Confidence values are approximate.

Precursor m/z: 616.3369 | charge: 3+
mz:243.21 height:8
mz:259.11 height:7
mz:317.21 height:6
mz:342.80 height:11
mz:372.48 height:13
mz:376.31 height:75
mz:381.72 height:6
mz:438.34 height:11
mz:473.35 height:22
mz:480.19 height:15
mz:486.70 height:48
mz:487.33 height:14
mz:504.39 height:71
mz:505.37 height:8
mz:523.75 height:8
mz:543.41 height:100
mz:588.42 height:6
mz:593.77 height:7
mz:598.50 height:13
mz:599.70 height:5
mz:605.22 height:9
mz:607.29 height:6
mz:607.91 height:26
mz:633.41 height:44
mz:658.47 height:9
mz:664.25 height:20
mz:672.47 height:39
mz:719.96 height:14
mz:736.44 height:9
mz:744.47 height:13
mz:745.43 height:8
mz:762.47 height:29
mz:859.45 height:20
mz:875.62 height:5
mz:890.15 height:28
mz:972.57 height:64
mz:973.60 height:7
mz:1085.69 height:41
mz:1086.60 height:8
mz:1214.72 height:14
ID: (tmt)-WAQEDLLEEQK(tmt) (0.99)
Mass error: +0.6 ppm
Matched intensity: 73%
Bonds covered: 7 of 10
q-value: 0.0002
From protein: Transcriptional adapter 3 (TADA3, O75528)
Residues: 200-210
Order taken from the database: W1-E4
Peak assignments: {"317.21": "y3²⁺", "376.31": "y1", "381.72": "y4²⁺", "438.34": "y5²⁺", "486.70": "b6²⁺", "504.39": "y2", "505.37": "y2 iso1", "543.41": "b7²⁺", "607.91": "b8²⁺ or y8-H2O²⁺", "633.41": "y3", "672.47": "b9²⁺", "736.44": "b10²⁺", "744.47": "b4", "762.47": "y4", "859.45": "b5", "875.62": "y5", "972.57": "b6", "973.60": "b6 iso1", "1085.69": "b7", "1214.72": "b8"}

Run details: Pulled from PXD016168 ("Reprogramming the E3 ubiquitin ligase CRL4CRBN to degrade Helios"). Material from Homo sapiens was analysed. Digestion protease: trypsin. Instrument used: Orbitrap Fusion Lumos. Fragmentation used: CID. Low-resolution MS/MS; allow 0.5 m/z on fragment masses.